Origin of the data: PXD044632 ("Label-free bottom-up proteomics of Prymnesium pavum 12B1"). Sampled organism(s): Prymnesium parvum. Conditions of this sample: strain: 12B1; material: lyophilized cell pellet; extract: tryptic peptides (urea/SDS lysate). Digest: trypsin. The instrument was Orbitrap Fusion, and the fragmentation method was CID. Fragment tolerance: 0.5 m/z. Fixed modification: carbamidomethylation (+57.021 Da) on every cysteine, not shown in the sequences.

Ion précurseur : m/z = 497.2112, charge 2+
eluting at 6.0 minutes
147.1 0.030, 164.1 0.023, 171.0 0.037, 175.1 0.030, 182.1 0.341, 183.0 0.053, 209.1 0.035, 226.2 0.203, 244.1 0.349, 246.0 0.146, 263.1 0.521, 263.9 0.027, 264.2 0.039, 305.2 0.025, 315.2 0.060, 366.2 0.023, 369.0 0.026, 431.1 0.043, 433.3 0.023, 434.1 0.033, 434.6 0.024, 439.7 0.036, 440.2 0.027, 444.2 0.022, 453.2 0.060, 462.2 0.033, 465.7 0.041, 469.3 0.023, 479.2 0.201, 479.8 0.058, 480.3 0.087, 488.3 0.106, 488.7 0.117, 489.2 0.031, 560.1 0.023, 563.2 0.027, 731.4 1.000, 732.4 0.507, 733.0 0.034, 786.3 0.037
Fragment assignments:
147.1 y1+ +K
305.2 y3+ +TG
434.1 y4+ +E
563.2 y5+ +E
731.4 y7+ +PA
366.2 y7++
439.7 y8++ +M(+15.99)
263.1 b2+ +DM(+15.99)
431.1 b4+ +PA
560.1 b5+ +E
246.0 b2-NH3+
488.3 prec-H2O++
732.4 y7+ iso1
Potential peptides:
- DM(+15.99)PAEETGK [99%]
Modifications: oxidation on M2; Elemental formula: C39H64N10O18S; Calculated mass: 992.4121 Da; Precursor mass error: -4.3 ppm; Share of listed intensity explained: 55%; Backbone bonds with an ion: 6 of 8; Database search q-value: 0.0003; From protein: Tr-type G domain-containing protein (AB1Y20_019518, A0AB34JRC3); Position in protein: 467-475; Taxon: Prymnesium parvum; Measured neutral mass: 992.408 Da